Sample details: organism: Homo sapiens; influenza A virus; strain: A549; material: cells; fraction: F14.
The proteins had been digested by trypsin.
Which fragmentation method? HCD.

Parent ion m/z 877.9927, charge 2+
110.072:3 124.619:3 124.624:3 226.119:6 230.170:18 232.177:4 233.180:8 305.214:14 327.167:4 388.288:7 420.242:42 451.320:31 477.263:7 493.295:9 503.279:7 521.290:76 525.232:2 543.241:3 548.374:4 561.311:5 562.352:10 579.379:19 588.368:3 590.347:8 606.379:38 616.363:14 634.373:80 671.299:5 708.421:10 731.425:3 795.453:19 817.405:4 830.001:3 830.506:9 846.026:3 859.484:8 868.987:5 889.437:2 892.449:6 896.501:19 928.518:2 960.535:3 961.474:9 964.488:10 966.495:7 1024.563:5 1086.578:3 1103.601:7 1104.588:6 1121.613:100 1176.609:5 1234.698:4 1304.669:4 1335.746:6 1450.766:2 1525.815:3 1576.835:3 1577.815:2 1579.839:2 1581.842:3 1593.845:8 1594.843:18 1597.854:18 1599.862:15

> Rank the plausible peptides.
(tmtpro)-DTIPQTSEQK(tmtpro)
Assignment confidence: very high

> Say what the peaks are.
internal-PQ = 226.119, tag ion = 305.214, internal-PQT = 327.167, b1 = 420.242, y1 = 451.320, a2 = 493.295, b2-18 = 503.279, b2 = 521.290, internal-PQTSE = 543.241, y7(2+) = 561.311, y2-17 = 562.352, y2 = 579.379, a3 = 606.379, b3-18 = 616.363, b3 = 634.373, internal-PQTSEQ = 671.299, y3 = 708.421, b4 = 731.425, y4 = 795.453, b5 = 859.484, precursor-18(2+) = 868.987, y5 = 896.501, b6 = 960.535, y6 = 1024.563, y7-18 = 1103.601, y7-17 = 1104.588, y7 = 1121.613, b8 = 1176.609, y8 = 1234.698, b9 = 1304.669, y9 = 1335.746

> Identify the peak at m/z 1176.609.
m/z 1176.609 is identified as b8, representing the first 8 residues (DTIPQTSE), charge 1+.

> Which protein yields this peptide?
Synergin gamma (SYNRG, Q9UMZ2, Homo sapiens), residues 969 to 978.

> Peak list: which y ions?
y1, y2, y3, y4, y5, y6, y7, y8 and y9.